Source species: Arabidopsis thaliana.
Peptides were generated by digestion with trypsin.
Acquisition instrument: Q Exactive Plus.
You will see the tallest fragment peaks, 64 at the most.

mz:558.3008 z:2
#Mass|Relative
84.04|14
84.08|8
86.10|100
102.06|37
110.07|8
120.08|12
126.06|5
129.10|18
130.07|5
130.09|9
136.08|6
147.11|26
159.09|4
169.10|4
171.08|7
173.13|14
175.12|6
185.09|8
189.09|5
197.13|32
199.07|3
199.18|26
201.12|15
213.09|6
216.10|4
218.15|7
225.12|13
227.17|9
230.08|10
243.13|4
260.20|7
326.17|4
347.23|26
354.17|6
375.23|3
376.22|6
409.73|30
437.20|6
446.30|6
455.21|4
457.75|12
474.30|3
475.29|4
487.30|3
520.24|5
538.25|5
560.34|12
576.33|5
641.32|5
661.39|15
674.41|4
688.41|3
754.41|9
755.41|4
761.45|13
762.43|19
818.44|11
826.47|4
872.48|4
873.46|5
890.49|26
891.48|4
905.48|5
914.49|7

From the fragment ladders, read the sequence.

Precursor (2+) at m/z 558.3008: neutral mass 1114.587 Da.

y series | from C-terminus | start H2O + H+ (19.018):
y1 147.11: +128.09 = K
y2 260.20: +113.09 = L/I
y3 347.23: +87.03 = S
y4 446.30: +99.07 = V
y5 560.34: +114.04 = N
y6 661.39: +101.05 = T
y7 762.43: +101.04 = T
y8 891.48: +129.05 = E
From the final y ion to the full peptide (MH+): 224.11 = a gap that this step does not resolve

For the b series, read from the N-terminus and start from a proton (1.007):
b? 225.12: +224.11 = a gap that this step does not resolve
b? 354.17: +129.05 = E
b? 455.21: +101.04 = T

These steps get as far as {224.11}ETTNVSLK, leaving the gaps open. L = Leu or Ile.

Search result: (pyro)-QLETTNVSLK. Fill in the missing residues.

(pyro)-QL weighs 224.116, for the gap of 224.11.
Peptide mass: 1114.587 Da (calculated).

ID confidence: 99%
Labelled peaks: imm L/I (86.10), imm E (102.06), a2 (197.13), y3 (347.23), y1 (147.11), y7 (762.43), y1-H2O (129.10), y6 (661.39), SL internal (201.12), a1 (84.04), SL-CO internal (173.13), b2 (225.12), y5 (560.34), y1-NH3 (130.09), imm K-NH3 (84.08), y2 (260.20), b4-H2O (437.20), b3 (354.17), y4 (446.30), y8-H2O (873.46), b5-H2O (538.25), b4 (455.21), a3 (326.17), LE internal (243.13), y8 (891.48), TN internal (216.10)
Another precursor seems to contribute: LIESSIVSIR (2+, m/z 558.84): y1 (175.12), b2 (227.17), y3 (375.23), y4 (474.30), y7 (761.45), y8 (890.49)